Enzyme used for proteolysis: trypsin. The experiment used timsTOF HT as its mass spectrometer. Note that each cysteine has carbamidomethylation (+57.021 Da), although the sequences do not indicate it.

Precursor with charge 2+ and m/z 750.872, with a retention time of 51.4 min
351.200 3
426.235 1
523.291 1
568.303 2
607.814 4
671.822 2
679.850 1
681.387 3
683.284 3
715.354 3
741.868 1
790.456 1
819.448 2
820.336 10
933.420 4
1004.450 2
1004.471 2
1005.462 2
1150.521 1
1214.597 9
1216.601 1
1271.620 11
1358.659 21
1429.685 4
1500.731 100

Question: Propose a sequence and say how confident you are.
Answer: AASGPLALHCGDFGK (prob. 0.99)

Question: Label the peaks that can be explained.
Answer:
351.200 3 y3
426.235 1 unassigned
523.291 1 unassigned
568.303 2 b7
607.814 4 y11++
671.822 2 unassigned
679.850 1 unassigned
681.387 3 b8
683.284 3 y6
715.354 3 y14++
741.868 1 precursor-H2O++
790.456 1 unassigned
819.448 2 unassigned
820.336 10 y7
933.420 4 y8
1004.450 2 unassigned
1004.471 2 y9
1005.462 2 unassigned
1150.521 1 b12
1214.597 9 y11
1216.601 1 unassigned
1271.620 11 y12
1358.659 21 y13
1429.685 4 y14
1500.731 100 precursor

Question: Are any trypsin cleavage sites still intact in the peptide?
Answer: No missed cleavages.

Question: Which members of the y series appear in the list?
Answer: y3, y6, y7, y8, y9, y11, y12, y13 and y14.

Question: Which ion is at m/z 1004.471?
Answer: The annotation at m/z 1004.471 is y9, which stands for the last 9 residues (ALHCGDFGK), charge 1+.